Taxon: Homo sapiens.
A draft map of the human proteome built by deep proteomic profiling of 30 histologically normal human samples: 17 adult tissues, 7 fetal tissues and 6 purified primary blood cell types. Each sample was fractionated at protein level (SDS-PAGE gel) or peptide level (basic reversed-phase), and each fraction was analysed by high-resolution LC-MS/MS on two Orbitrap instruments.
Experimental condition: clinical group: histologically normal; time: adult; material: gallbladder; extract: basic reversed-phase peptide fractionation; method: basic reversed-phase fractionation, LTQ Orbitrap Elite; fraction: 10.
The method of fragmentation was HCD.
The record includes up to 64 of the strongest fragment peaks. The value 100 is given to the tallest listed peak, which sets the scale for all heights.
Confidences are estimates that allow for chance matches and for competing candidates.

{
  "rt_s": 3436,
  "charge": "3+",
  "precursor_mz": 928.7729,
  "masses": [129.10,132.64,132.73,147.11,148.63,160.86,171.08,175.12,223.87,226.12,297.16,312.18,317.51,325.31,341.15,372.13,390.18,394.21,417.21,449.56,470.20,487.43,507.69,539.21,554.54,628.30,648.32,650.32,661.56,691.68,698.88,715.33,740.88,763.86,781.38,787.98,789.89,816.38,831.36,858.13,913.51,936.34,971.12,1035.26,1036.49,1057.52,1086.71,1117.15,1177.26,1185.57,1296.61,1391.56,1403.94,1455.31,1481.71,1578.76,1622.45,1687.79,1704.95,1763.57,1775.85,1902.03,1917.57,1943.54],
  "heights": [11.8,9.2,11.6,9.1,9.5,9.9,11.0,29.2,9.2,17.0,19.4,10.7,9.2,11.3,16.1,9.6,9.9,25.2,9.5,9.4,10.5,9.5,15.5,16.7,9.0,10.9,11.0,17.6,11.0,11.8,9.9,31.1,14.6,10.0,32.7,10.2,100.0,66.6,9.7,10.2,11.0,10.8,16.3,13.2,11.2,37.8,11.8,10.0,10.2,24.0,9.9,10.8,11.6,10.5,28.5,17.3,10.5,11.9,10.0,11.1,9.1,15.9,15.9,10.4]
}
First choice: ASGPENFQVGSMPPAQQQITSGQMHR isolated at M+1 (90%)
Mods: none; Formula: C116H183N37O39S2; Cleavages seen: 10 of 25; Organism: Homo sapiens; Observed mass: 2783.297 Da (M+1 peak)
Identified fragments: y1+ at 175.12, int PAQ at 297.16, y2+ at 312.18, int PEN at 341.15, int NFQ at 390.18, int PPAQ at 394.21, b6-NH3+ at 539.21, y5+ at 628.30, y11-H2O++ at 648.32, int PPAQQQ at 650.32, y6+ at 715.33, y14-NH3++ at 781.38, y14++ at 789.89, y7+ at 816.38, b8+ at 831.36, y9+ at 1057.52, y10+ at 1185.57, y11-NH3+ at 1296.61, y13+ at 1481.71, y14+ at 1578.76